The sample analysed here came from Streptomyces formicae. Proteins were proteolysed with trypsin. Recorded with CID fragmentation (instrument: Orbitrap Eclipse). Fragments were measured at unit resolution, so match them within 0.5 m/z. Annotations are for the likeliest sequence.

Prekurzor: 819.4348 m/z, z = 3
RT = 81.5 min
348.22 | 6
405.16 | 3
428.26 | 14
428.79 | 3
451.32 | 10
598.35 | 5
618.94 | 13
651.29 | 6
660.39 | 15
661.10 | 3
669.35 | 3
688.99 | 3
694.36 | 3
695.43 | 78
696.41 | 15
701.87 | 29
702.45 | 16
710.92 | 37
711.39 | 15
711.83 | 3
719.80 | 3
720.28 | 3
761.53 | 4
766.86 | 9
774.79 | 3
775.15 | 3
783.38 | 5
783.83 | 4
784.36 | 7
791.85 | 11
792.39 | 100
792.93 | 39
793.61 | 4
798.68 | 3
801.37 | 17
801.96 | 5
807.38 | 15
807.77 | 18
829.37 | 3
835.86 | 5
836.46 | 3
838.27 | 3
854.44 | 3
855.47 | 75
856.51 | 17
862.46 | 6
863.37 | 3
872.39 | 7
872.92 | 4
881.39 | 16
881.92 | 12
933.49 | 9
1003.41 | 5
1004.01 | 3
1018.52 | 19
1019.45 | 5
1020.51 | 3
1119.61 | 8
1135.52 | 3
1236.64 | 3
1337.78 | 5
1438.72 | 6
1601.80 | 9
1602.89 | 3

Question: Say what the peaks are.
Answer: 451.32 -> y1, 598.35 -> y2, 695.43 -> y3, 348.22 -> y3²⁺, 855.47 -> y4, 428.26 -> y4²⁺, 1018.52 -> y5, 1119.61 -> y6, 761.53 -> b4, 862.46 -> b5, 933.49 -> b6, 1135.52 -> b8, 1236.64 -> b9, 618.94 -> b9²⁺, 1337.78 -> b10, 669.35 -> b10²⁺, 1438.72 -> b11, 719.80 -> b11²⁺, 1601.80 -> b12, 801.37 -> b12²⁺, 881.39 -> b13²⁺, 660.39 -> b10-H2O²⁺, 710.92 -> b11-H2O²⁺, 792.39 -> b12-H2O²⁺, 872.39 -> b13-H2O²⁺, 696.41 -> y3+i, 856.51 -> y4+i, 863.37 -> b5+i, 1019.45 -> y5+i, 1602.89 -> b12+i

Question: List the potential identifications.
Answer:
#1 (+304.21)-TELLTASDTTTYC(+57.02)PFK(+304.21), almost certain, 99%

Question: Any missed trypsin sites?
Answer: There are none.

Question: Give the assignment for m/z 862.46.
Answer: m/z 862.46 is labelled b5, which refers to the first 5 residues (TELLT), charge 1+.

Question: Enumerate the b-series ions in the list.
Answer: b4, b5, b6, b8, b9, b10, b11, b12 and b13.

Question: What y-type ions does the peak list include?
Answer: y1, y2, y3, y4, y5 and y6.